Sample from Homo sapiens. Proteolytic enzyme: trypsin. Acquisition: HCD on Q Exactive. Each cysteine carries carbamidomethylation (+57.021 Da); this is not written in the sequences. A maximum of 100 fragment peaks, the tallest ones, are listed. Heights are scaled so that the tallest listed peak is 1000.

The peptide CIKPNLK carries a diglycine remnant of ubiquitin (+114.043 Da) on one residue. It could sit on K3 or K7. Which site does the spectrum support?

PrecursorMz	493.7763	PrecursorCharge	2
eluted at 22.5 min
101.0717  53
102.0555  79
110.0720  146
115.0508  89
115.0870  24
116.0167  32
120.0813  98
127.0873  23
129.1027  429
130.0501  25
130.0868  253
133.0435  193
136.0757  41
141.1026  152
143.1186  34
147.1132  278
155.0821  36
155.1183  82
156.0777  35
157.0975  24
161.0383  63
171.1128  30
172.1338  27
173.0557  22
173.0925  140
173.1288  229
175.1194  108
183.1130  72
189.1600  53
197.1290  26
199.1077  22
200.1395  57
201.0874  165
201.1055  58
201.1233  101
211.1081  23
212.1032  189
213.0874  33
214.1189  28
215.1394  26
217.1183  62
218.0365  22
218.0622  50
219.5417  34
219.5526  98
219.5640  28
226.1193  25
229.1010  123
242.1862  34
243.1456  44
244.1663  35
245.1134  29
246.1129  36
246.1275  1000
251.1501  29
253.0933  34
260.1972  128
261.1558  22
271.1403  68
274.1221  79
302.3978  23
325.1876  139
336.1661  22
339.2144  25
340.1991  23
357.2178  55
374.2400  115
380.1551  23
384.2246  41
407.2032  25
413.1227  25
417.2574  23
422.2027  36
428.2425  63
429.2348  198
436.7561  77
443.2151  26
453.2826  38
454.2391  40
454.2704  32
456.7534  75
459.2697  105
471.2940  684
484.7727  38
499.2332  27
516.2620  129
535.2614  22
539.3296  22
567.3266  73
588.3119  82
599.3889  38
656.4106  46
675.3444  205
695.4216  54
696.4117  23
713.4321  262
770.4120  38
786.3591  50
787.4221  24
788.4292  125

The peptide is CIK(gg)PNLK; the site is K3. y1 at 147.1132, y4 at 471.2940 and b3 at 516.2620 will fit K3 but will not fit K7.

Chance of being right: 0.99
Peak identities:
* 147.1132 = y1
* 260.1972 = y2
* 374.2400 = y3
* 471.2940 = y4
* 713.4321 = y5
* 357.2178 = y5²⁺
* 274.1221 = b2
* 516.2620 = b3
* 129.1027 = y1-H2O
* 130.0868 = y1-NH3
* 242.1862 = y2-H2O
* 453.2826 = y4-H2O
* 454.2704 = y4-NH3
* 696.4117 = y5-NH3
* 499.2332 = b3-NH3
* 133.0435 = a1
* 246.1275 = a2
* 484.7727 = parent-H2O²⁺
* 325.1876 = internal-PNL
* 454.2391 = internal-K(gg)PN
* 567.3266 = internal-IK(gg)PN
Probably co-isolated: AELSEGQVR, charge 2, m/z 494.76; its peaks: y1 175.1194, b2 201.0874, y4 459.2697, y5 588.3119, y6 675.3444, y7 788.4292